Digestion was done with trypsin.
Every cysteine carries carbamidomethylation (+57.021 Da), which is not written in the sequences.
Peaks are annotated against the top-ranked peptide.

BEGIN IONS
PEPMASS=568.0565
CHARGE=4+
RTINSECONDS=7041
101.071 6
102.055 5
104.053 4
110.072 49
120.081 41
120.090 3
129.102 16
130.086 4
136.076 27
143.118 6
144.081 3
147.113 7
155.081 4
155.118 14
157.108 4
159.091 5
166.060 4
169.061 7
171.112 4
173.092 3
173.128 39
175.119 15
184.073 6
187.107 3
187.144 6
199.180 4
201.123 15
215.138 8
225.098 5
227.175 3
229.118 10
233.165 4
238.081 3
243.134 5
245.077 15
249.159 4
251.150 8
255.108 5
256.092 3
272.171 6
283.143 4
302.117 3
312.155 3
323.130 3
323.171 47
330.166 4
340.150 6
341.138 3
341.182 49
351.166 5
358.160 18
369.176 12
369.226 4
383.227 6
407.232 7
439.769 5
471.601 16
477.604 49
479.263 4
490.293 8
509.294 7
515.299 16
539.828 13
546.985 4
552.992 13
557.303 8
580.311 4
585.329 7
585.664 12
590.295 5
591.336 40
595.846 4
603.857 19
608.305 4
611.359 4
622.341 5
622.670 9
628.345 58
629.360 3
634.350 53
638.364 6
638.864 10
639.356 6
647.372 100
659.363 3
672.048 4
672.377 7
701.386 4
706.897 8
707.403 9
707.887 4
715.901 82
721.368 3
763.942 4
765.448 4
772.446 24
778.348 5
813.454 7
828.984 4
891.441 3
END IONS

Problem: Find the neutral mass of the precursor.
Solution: 2268.197 Da, the result of (m/z minus 1.00728) times 4.

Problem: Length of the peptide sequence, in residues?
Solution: It has 20 residues.

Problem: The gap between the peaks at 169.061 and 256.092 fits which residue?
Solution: For a gap of 87.031, the match is serine (S), with residue mass 87.032.

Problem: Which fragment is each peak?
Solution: 175.119: y1; 272.171: y2; 765.448: y6; 383.227: y6(2+); 439.769: y7(2+); 490.293: y8(2+); 539.828: y9(2+); 603.857: y10(2+); 647.372: y11(2+); 715.901: y12(2+); 477.604: y12(3+); 772.446: y13(2+); 515.299: y13(3+); 828.984: y14(2+); 552.992: y14(3+); 591.336: y15(3+); 634.350: y16(3+); 672.048: y17(3+); 169.061: b2; 256.092: b3; 369.176: b4; 157.108: y1-H2O; 611.359: y5-NH3; 638.364: y11-H2O(2+); 638.864: y11-NH3(2+); 706.897: y12-H2O(2+); 238.081: b3-H2O; 351.166: b4-H2O; 341.182: a4; 173.128: SI-CO internal; 187.144: TL-CO internal; 199.180: LL-CO internal; 201.123: SI internal; 215.138: TL internal; 225.098: HS internal; 227.175: LL internal; 229.118: DL internal; 243.134: IE internal; 245.077: ED internal; 251.150: LH internal; 312.155: SIE-H2O internal; 330.166: SIE internal; 340.150: IED-H2O internal; 358.160: IED internal; 479.263: DLLH internal; 101.071: imm. Q; 102.055: imm. E; 110.072: imm. H; 672.377: y17(3+) iso1; 707.403: y12-H2O(2+) iso1

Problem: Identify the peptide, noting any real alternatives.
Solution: [Gln->pyro-Glu]-QGSIEDLLHSQVTLHSIRPR (confident, 99%)

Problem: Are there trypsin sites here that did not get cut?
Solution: Zero.

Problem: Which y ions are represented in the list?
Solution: y1, y2, y6, y7, y8, y9, y10, y11, y12, y13, y14, y15, y16 and y17.

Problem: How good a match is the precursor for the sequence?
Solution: Calculated m/z 568.0566 implies an error of -0.3 ppm.

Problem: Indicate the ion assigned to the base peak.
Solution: m/z 647.372 is assigned as y11(2+), that is, the last 11 residues (SQVTLHSIRPR), charge 2+.